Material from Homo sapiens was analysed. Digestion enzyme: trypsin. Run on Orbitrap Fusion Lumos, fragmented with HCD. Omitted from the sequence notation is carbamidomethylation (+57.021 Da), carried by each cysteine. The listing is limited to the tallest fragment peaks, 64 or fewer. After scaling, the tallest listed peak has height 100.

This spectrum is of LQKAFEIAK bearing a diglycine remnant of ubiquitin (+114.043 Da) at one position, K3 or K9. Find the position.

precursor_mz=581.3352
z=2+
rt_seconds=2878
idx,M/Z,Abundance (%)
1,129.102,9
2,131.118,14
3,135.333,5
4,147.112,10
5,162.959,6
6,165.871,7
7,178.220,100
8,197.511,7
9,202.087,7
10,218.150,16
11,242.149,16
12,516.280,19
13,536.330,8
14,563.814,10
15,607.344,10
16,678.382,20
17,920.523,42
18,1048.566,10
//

Judged by y1+ at 147.112, y2+ at 218.150 and y6+ at 678.382, the fit is to K3 and not to K9. The site turns out to be K3: LQK[GG]AFEIAK.

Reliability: 99%
Peaks accounted for:
147.11 → y1+
218.15 → y2+
607.34 → y5+
678.38 → y6+
920.52 → y7+
1048.57 → y8+
242.15 → b2+
129.10 → y1-H2O+
516.28 → y8-NH3++